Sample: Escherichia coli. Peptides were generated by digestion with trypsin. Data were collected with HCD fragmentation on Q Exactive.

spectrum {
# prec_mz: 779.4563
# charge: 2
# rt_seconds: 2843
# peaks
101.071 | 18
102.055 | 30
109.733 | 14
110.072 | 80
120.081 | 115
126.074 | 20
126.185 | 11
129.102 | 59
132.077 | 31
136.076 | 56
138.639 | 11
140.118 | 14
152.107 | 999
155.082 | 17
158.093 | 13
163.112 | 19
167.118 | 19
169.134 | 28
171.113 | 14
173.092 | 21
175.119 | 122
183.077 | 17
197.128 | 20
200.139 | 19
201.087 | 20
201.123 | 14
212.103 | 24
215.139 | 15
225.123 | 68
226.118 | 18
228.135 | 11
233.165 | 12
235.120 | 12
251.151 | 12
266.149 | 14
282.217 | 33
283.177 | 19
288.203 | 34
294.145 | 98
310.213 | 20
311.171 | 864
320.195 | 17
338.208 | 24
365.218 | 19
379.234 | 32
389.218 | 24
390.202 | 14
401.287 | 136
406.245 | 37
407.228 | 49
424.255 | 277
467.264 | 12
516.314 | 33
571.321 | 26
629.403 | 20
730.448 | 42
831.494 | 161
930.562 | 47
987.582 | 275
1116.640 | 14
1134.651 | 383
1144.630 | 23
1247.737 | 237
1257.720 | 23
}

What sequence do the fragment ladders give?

Converting the precursor at m/z 779.4563 (2+) to neutral mass gives 1556.898 Da.

y-ion ladder, read starting at the C-terminus, from H2O plus a proton (19.018):
y1 175.119: +156.101 = R
y2 288.203: +113.084 = L/I
y3 401.287: +113.084 = L/I
y4 516.314: +115.027 = D
y5 629.403: +113.089 = L/I
y6 730.448: +101.045 = T
y7 831.494: +101.046 = T
y8 930.562: +99.068 = V
y9 987.582: +57.020 = G
y10 1134.651: +147.069 = F
y11 1247.737: +113.086 = L/I
Step from the final y ion to the whole peptide (MH+): 310.17 = a gap of unknown composition

Start at 1.007 (a proton) and follow the b series from the N-terminus:
b? 311.171: +310.164 = a gap of unknown composition
b? 424.255: +113.084 = L/I
b? 571.321: +147.066 = F

Together the steps give [310.164 Da]LFGVTTLDLLR, with each open stretch written as its mass. L stands for leucine or isoleucine, which have the same mass.

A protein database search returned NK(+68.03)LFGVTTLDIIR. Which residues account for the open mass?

The gap of 310.164 is NK(+68.03), calculated 310.164.
The peptide's calculated mass is 1556.893 Da.

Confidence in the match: 99%
Peak identities: 120.081 -> immonium F | 158.093 -> y1-NH3 | 175.119 -> y1 | 197.128 -> int(TL-H2O) | 201.123 -> int(VT) | 215.139 -> int(TL) | 282.217 -> int(K(+68.03)L-CO) | 283.177 -> a2 | 288.203 -> y2 | 294.145 -> b2-NH3 | 310.213 -> int(K(+68.03)L) | 311.171 -> b2 | 401.287 -> y3 | 406.245 -> b3-H2O | 407.228 -> b3-NH3 | 424.255 -> b3 | 516.314 -> y4 | 571.321 -> b4 | 629.403 -> y5 | 730.448 -> y6 | 831.494 -> y7 | 930.562 -> y8 | 987.582 -> y9 | 1116.640 -> y10-H2O | 1134.651 -> y10 | 1247.737 -> y11